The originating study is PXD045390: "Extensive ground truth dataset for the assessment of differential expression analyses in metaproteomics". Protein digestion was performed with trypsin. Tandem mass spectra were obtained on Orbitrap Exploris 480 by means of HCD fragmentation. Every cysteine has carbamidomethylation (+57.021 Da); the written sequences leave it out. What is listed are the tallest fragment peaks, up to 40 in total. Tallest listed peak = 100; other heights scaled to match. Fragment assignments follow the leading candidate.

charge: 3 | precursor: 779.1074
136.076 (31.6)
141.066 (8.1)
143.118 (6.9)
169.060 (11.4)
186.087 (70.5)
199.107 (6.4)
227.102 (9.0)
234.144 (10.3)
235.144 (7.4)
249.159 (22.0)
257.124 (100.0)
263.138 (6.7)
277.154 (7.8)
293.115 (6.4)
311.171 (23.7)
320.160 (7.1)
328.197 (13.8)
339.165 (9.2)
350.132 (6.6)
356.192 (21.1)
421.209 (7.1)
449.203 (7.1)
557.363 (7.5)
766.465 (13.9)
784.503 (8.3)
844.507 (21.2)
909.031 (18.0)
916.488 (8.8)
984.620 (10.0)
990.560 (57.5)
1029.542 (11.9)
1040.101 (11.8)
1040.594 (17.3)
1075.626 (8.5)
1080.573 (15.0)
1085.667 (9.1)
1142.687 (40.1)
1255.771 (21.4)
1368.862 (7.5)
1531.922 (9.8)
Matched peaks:
m/z 234.14: y2
m/z 557.36: y5
m/z 784.50: y7
m/z 984.62: y9
m/z 1085.67: y10
m/z 1142.69: y11
m/z 1255.77: y12
m/z 1368.86: y13
m/z 1531.92: y14
m/z 766.47: y14(2+)
m/z 844.51: y16(2+)
m/z 909.03: y17(2+)
m/z 990.56: y18(2+)
m/z 1040.10: y19(2+)
m/z 186.09: b2
m/z 257.12: b3
m/z 356.19: b4
m/z 169.06: b2-NH3
m/z 339.17: b4-NH3
m/z 328.20: a4
m/z 235.14: int. VY-CO
m/z 249.16: int. YL-CO
m/z 263.14: int. VY
m/z 277.15: int. YL
m/z 293.12: int. YE
m/z 320.16: int. GVY
m/z 350.13: int. YEG
m/z 449.20: int. VYEG
m/z 136.08: immonium Y
m/z 1040.59: y19(2+) isotope
Call: ANAVYEGVYLLGTSIARPLISK
Assignment confidence: almost certain
Modified residues: none
Formula: C107H175N27O31
Precursor mass error: +2.4 ppm
Bonds covered: 14 of 21
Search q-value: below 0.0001
Stretches of unproven order: A1-N2, G7-V8, S14-I15, A16-R17, P18-I20, S21-K22